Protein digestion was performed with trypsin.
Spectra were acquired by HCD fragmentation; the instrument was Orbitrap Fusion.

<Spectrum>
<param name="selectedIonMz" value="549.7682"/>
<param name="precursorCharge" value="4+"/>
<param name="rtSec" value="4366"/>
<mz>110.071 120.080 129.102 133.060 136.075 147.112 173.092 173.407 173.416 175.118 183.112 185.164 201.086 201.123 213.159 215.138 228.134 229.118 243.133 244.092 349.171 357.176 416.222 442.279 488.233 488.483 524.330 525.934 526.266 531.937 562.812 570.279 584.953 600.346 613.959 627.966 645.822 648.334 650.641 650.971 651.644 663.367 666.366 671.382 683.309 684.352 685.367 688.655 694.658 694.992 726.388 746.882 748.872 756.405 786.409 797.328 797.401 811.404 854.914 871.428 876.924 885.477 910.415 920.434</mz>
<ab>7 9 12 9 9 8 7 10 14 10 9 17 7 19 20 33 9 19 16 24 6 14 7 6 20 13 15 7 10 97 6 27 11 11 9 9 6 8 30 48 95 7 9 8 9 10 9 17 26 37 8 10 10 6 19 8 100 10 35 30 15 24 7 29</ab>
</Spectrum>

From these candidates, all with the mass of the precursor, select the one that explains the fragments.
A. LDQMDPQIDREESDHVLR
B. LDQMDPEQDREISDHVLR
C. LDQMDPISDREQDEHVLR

B = LDQMDPEQDREISDHVLR. Matches among the b and y ions: 13 for A, 15 for B and 12 for C.

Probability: 99%
Annotation: immonium H (110.071) | y1 (175.118) | a2 (201.123) | b2 (229.118) | b3 (357.176) | y4 (524.330) | y13^3+ (531.937) | y9^2+ (562.812) | y14^3+ (570.279) | y15^3+ (613.959) | y11^2+ (684.352) | y17^3+ (694.992) | y6 (726.388) | y12^2+ (748.872) | y13^2+ (797.401) | y14^2+ (854.914) | y15^2+ (920.434)